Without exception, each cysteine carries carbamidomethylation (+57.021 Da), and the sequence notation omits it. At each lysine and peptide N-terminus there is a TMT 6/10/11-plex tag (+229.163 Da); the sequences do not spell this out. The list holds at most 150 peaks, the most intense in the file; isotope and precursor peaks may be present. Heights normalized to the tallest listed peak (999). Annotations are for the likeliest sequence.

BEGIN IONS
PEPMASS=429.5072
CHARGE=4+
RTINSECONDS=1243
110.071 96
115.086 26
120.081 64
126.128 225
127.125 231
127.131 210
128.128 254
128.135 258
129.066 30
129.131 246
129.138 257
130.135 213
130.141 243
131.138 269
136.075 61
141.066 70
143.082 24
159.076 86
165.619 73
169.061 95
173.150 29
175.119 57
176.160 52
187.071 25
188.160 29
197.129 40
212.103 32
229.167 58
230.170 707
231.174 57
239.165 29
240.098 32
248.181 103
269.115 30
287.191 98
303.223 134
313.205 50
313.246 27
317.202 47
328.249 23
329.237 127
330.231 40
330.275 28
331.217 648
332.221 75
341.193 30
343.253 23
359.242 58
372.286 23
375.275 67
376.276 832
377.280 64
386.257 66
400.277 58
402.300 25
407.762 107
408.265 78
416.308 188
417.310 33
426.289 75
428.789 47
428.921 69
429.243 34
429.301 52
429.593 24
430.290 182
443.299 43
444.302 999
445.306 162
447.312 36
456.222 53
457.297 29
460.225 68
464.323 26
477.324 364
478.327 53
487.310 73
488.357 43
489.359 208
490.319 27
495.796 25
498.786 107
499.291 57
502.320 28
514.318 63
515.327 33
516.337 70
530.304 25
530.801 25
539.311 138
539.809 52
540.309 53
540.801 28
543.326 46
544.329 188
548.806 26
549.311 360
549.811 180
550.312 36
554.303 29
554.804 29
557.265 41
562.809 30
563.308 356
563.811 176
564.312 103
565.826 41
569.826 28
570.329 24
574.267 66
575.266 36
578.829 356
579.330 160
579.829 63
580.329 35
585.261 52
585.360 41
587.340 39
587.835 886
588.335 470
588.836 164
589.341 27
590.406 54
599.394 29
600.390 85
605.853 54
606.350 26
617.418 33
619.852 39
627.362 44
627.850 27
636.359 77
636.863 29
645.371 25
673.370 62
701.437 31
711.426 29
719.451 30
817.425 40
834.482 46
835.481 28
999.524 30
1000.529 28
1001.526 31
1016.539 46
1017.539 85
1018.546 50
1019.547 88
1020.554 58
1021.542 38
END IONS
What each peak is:
| m/z | ion |
|---|---|
| 126.128 | tag reporter |
| 127.125 | tag reporter |
| 127.131 | tag reporter |
| 128.128 | tag reporter |
| 128.135 | tag reporter |
| 129.131 | tag reporter |
| 129.138 | tag reporter |
| 130.135 | tag reporter |
| 130.141 | tag reporter |
| 131.138 | tag reporter |
| 230.170 | cleaved tag |
| 231.174 | cleaved tag isotope |
| 239.165 | y2++ |
| 287.191 | y3-NH3++ |
| 303.223 | a1 |
| 331.217 | b1 |
| 332.221 | b1 isotope |
| 341.193 | internal PSR |
| 376.276 | y1 |
| 377.280 | y1 isotope |
| 416.308 | a2 |
| 417.310 | a2 isotope |
| 426.289 | b2-H2O |
| 444.302 | b2 |
| 445.306 | b2 isotope |
| 456.222 | internal PSRD |
| 477.324 | y2 |
| 478.327 | y2 isotope |
| 495.796 | y6++ |
| 498.786 | b7++ |
| 499.291 | b7++ isotope |
| 530.304 | y7-H2O++ |
| 530.801 | y7-NH3++ |
| 539.311 | y7++ |
| 539.809 | y7++ isotope |
| 540.309 | y7++ 2nd isotope |
| 554.303 | b8-H2O++ |
| 554.804 | b8-H2O++ isotope |
| 563.308 | b8++ |
| 563.811 | b8++ isotope |
| 564.312 | b8++ 2nd isotope |
| 578.829 | y8-H2O++ |
| 579.330 | y8-H2O++ isotope |
| 579.829 | y8-H2O++ 2nd isotope |
| 580.329 | y8-H2O++ 3rd isotope |
| 585.261 | internal PSRDE |
| 587.835 | y8++ |
| 588.335 | y8++ isotope |
| 588.836 | y8++ 2nd isotope |
| 589.341 | y8++ 3rd isotope |
| 590.406 | y3 |
| 619.852 | b9++ |
| 627.362 | y9-H2O++ |
| 627.850 | y9-NH3++ |
| 636.359 | y9++ |
| 636.863 | y9++ isotope |
| 701.437 | y4-H2O |
| 719.451 | y4 |
| 834.482 | y5 |
| 835.481 | y5 isotope |
Interpretation: TLPPSRDELTK (confident)
Modifications: only the fixed ones; Molecular formula: C70[13C]8H133N17[15N]2O23; Calculated mass: 1714.0031 Da; Mass error: -2.0 ppm; Explained intensity: 68%; Bonds covered: 10 of 10; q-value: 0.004; Measured neutral mass: 1714.000 Da; Peptide ends: one end was not made by the enzyme

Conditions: Origin (species): Homo sapiens. Sample conditions: material: vitreous humor. Proteins were digested with trypsin. The instrument was Orbitrap Exploris 480, and the fragmentation method was HCD.